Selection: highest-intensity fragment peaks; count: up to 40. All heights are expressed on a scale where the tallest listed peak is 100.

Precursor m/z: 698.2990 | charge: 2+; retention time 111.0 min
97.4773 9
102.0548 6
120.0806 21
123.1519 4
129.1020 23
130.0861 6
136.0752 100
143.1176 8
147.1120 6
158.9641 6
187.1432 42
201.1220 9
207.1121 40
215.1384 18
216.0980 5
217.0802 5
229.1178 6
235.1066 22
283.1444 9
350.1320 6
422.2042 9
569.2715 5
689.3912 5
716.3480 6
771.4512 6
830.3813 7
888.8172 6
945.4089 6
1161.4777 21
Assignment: YADTDNFFGSMK
Confidence: 99%
Modified residues: none
Elemental formula: C62H86N14O21S
Precursor error: +1.6 ppm
Matched intensity: 66%
Bond coverage: 7 of 11
Protein: Protein SSH4 (SSH4, P32343)
Residues: 450-461
Species: Saccharomyces cerevisiae
Stretches of unproven order: Y1-A2, N6-F7, G9-M11
Labelled peaks:
97.4773 9 none
102.0548 6 none
120.0806 21 imm F
123.1519 4 none
129.1020 23 y1-H2O
130.0861 6 y1-NH3
136.0752 100 imm Y
143.1176 8 none
147.1120 6 y1
158.9641 6 none
187.1432 42 none
201.1220 9 none
207.1121 40 a2
215.1384 18 none
216.0980 5 none
217.0802 5 DT internal
229.1178 6 none
235.1066 22 b2
283.1444 9 none
350.1320 6 b3
422.2042 9 y4
569.2715 5 y5
689.3912 5 none
716.3480 6 none
771.4512 6 none
830.3813 7 y7
888.8172 6 none
945.4089 6 y8
1161.4777 21 y10

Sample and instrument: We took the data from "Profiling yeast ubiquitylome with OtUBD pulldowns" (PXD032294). Organism of origin: Saccharomyces cerevisiae. Sample conditions: material: whole cell lysate, affinity pulldown eluate; medium: YPD; time: mid-exponential phase. Protein digestion was performed with trypsin. Recorded on Q Exactive.